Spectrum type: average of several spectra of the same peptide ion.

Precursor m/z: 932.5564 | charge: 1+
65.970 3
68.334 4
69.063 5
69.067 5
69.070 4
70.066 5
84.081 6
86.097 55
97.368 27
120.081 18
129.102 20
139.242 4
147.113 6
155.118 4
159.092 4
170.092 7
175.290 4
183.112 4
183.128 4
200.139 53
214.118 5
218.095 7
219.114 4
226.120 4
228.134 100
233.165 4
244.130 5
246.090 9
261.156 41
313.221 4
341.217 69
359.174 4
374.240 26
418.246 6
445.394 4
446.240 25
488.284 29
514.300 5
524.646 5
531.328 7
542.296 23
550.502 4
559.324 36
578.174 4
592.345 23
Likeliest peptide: NIIFAINK, probability 99%
Monoisotopic mass: 931.5491 Da
Bonds covered: 6 of 7
Peaks accounted for: 84.081 (K-NH3 immonium) | 86.097 (L/I immonium) | 120.081 (F immonium) | 129.102 (y1-H2O) | 147.113 (y1) | 200.139 (a2) | 219.114 (int FA) | 228.134 (b2) | 261.156 (y2) | 313.221 (a3) | 341.217 (b3) | 374.240 (y3) | 446.240 (int FAIN) | 488.284 (b4) | 531.328 (a5) | 542.296 (b5-NH3) | 559.324 (b5) | 592.345 (y5)

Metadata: Sample species: Escherichia coli. The data were collected using HCD fragmentation.